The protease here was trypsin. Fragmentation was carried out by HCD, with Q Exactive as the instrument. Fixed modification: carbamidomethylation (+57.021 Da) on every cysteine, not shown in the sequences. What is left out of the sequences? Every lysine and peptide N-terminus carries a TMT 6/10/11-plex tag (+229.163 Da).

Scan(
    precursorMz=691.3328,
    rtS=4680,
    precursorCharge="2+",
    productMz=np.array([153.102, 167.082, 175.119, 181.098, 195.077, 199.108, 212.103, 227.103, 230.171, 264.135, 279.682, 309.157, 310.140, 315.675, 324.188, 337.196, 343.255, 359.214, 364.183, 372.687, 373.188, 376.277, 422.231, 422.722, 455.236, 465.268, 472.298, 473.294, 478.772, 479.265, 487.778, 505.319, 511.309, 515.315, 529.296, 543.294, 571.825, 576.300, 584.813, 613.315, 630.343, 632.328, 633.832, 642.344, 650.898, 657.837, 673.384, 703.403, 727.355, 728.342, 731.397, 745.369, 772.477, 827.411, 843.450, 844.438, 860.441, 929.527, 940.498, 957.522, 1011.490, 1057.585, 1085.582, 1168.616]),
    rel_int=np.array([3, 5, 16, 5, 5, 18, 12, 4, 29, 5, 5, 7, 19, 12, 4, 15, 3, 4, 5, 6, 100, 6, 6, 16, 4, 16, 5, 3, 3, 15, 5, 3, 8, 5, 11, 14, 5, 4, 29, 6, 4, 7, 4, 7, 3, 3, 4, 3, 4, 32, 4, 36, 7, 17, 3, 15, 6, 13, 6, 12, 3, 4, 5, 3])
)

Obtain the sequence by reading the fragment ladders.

For the precursor at m/z 691.3328 in charge state 2+, the neutral mass is 1380.651 Da.

From the N-terminus, the b series, with one proton (1.007) as its origin:
b1 359.214: +358.207 = E with the terminal +229.16
b2 515.315: +156.101 = R
b3 630.343: +115.028 = D
b4 745.369: +115.026 = D
b5 844.438: +99.069 = V
b6 957.522: +113.084 = L/I
b7 1085.582: +128.060 = Q
MH+ less water exceeds the last b ion by 278.07, corresponding to maybe M + M(+15.99); order not shown

Putting the steps together: ERDDVLQ<278.07>. This is not a full sequence. Any L could be I.

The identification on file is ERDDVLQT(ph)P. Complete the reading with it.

Gap 278.07 -> T(ph)P (278.067)
Whole peptide: calculated 1380.649 Da, measured 1380.651.

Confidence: firm
Peak labels: 359.214 b(1), 515.315 b(2), 630.343 b(3), 745.369 b(4), 373.188 b(4)++, 844.438 b(5), 422.722 b(5)++, 957.522 b(6), 479.265 b(6)++, 1085.582 b(7), 543.294 b(7)++, 199.108 y(2)-H3PO4, 613.315 b(3)-NH3, 727.355 b(4)-H2O, 728.342 b(4)-NH3, 364.183 b(4)-H2O++, 827.411 b(5)-NH3, 940.498 b(6)-NH3, 1168.616 b(8)-H3PO4, 584.813 b(8)-H3PO4++, 929.527 a(6), 1057.585 a(7), 642.344 precursor-H3PO4++, 230.171 intact tag